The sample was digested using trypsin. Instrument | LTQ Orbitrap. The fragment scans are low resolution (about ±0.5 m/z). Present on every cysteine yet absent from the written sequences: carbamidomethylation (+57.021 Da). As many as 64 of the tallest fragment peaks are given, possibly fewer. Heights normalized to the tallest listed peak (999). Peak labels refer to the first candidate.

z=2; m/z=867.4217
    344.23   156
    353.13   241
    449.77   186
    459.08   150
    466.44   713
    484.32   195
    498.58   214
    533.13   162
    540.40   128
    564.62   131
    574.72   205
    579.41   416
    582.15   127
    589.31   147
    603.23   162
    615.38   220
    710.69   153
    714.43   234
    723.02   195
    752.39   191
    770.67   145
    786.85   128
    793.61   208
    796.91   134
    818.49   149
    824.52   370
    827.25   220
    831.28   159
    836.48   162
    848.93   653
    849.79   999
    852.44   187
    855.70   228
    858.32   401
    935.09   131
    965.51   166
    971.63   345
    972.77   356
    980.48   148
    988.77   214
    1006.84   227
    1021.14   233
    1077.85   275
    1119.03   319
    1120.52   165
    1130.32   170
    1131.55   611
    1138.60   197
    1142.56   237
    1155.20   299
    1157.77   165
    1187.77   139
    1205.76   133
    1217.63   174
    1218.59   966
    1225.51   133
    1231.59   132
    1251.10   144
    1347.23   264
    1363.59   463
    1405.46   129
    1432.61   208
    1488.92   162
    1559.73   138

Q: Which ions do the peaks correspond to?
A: y10 = 1218.59, y4 = 466.44, y9 = 1131.55, b12-H2O = 1363.59, y5 = 579.41, p-H2O++ = 858.32, y7 = 824.52, y8 = 971.63, y3 = 353.13, b6 = 603.23

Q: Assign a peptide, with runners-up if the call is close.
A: LGTDESCFNMILATR(+6), confident

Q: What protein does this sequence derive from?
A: Annexin A7 (Anxa7, Q07076), residues 332 to 346.

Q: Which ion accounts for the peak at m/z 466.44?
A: The peak at m/z 466.44 is assigned to y4, which represents the last 4 residues (LATR), charge 1+.

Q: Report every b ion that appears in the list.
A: b6.